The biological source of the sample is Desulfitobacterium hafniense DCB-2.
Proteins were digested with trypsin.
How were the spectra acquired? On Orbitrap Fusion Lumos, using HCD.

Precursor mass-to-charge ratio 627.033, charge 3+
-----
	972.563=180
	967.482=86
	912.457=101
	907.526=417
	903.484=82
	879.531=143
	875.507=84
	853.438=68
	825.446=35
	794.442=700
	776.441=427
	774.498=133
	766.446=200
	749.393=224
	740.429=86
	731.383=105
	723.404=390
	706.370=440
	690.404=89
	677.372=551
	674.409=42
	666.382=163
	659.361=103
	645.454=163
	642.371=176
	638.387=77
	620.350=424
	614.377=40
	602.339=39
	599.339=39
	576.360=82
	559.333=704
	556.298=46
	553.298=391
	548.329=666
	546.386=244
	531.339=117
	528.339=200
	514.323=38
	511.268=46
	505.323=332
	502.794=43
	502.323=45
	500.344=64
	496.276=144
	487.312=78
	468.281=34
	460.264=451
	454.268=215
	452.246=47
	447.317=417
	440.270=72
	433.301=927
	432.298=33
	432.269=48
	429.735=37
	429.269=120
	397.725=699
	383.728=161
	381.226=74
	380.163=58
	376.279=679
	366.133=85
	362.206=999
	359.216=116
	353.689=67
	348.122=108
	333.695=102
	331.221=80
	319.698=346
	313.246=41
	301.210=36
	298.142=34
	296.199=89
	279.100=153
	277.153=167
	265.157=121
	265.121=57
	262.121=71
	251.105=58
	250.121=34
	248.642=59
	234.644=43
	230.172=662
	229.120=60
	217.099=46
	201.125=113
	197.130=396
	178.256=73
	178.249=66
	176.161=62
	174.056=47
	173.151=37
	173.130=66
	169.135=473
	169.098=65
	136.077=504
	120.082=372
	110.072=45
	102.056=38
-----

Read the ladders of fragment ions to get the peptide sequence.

For the precursor at m/z 627.033 in charge state 3+, the neutral mass is 1878.077 Da.

For the y series, read from the C-terminus and start from water plus a proton (19.018):
y1 376.279: +357.261 = K(+229.16)
y2 433.301: +57.022 = G
y3 548.329: +115.028 = a mass that would fit D
y4 677.372: +129.043 = E
y5 776.441: +99.069 = V
y6 875.507: +99.066 = V
y7 972.563: +97.056 = P
Whole peptide (MH+) minus the last y ion: 906.52 = a gap, left open

Stepping through the b ions from the N-terminus, beginning from a proton (1.007):
b1 359.216: +358.209 = E with the terminal +229.16
b2 496.276: +137.060 = H
b3 553.298: +57.022 = G
b4 666.382: +113.084 = L/I
b5 723.404: +57.022 = G
b6 794.442: +71.038 = A
b7 907.526: +113.084 = L/I

What the steps support is (+229.16)-EHGLGALPVVE<gap 115.028>GK(+229.16); they leave the rest open. L stands for leucine or isoleucine, which have the same mass.

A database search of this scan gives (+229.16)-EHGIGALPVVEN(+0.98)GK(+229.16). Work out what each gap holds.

N(+0.98) accounts for the 115.028 gap (calc. 115.027).
The peptide's calculated mass is 1878.062 Da.

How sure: high
Peak annotations: y1 +K(+229.16) 376.279 | y2 +G 433.301 | y3 +N(+0.98) 548.329 | y4 +E 677.372 | y5 +V 776.441 | y6 +V 875.507 | y7 +P 972.563 | b1 +(+229.16)-E 359.216 | b2 +H 496.276 | b2++ 248.642 | b3 +G 553.298 | b3++ 277.153 | b4 +I 666.382 | b4++ 333.695 | b5 +G 723.404 | b5++ 362.206 | b6 +A 794.442 | b6++ 397.725 | b7 +L 907.526 | b7++ 454.268 | b8++ +P 502.794 | y4-H2O 659.361 | a1 331.221 | a2 468.281 | a4 638.387 | a6 766.446 | a7 879.531 | int PV-CO 169.135 | int PV 197.130 | int VE-CO 201.125 | int VE 229.120 | int PVV 296.199 | imm E 102.056 | imm H 110.072 | cleaved tag 230.172